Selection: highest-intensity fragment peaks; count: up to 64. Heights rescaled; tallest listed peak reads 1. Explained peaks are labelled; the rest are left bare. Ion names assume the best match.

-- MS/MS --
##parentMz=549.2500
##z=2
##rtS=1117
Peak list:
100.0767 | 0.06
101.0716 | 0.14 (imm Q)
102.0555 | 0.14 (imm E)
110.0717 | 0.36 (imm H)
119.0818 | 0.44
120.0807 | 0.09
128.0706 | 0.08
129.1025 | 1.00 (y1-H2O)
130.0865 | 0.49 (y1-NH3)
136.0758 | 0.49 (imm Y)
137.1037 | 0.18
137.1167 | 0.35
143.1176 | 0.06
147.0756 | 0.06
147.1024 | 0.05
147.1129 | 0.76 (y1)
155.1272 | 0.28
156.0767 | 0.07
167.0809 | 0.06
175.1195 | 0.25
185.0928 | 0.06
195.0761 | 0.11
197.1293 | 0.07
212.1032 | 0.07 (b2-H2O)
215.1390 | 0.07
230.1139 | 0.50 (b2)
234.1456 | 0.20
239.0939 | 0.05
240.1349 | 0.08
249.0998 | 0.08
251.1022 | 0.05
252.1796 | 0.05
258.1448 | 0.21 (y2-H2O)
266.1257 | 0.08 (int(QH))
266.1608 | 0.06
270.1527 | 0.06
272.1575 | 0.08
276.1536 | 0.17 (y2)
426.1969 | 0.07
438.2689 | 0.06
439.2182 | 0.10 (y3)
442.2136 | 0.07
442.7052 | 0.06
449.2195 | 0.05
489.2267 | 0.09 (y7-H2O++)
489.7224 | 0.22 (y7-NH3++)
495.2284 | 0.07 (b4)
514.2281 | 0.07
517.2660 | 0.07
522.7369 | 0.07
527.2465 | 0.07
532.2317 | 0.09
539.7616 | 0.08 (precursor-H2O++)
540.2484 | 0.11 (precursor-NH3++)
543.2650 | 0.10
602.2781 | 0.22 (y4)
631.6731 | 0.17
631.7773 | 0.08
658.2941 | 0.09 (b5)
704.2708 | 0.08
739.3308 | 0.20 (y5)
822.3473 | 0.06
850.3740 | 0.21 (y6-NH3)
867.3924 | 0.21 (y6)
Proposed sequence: TQQHYYEK isolated at M+1 (likely); TQ(+0.98)QHYYEK (long shot)
Measured neutral mass: 1096.485 Da (M+1 peak)

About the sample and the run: The biological material was derived from Homo sapiens. Peptides were produced with trypsin as the protease. Precursor fragmentation: HCD.